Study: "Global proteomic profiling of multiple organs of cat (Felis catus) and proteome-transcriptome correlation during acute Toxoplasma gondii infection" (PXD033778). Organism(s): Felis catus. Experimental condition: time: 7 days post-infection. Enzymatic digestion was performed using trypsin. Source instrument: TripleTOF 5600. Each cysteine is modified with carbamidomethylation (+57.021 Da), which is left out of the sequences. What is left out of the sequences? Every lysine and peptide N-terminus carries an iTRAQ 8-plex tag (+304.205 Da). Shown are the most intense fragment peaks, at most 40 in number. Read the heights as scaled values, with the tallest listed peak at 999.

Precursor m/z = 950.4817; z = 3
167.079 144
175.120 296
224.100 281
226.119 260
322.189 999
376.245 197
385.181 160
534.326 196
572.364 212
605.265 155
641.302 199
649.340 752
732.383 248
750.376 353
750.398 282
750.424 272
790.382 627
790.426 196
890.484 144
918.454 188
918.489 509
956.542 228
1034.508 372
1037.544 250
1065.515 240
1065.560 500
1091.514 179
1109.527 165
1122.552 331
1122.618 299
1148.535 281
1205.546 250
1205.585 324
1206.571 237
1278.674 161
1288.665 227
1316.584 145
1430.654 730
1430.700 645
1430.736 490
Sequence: TQDTPAFGPSLPQGGGPFPANADFR
Match probability: 99%
PTMs: only the fixed ones
Chemical formula: C121[13C]7H189N34[15N]O39
Calculated monoisotopic mass: 2848.4087 Da
Error: +5.1 ppm
Share of listed intensity explained: 58%
Bonds covered: 14 of 24
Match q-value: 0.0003
Protein: Signal-induced proliferation-associated 1 (SIPA1, A0ABI8AME4)
Protein positions: 450-474
Explained peaks: {"y1": 175.120, "PQ internal": 226.119, "y2": 322.189, "b2": 534.326, "y5-NH3": 605.265, "b3": 649.340, "b4-H2O": 732.383, "b4": 750.398, "y7": 790.382, "b6": 918.489, "y9": 1034.508, "b7": 1065.560, "y10": 1091.514, "b8": 1122.552, "y11": 1148.535, "y12": 1205.585, "b10-H2O": 1288.665, "y13-NH3": 1316.584, "y14": 1430.700}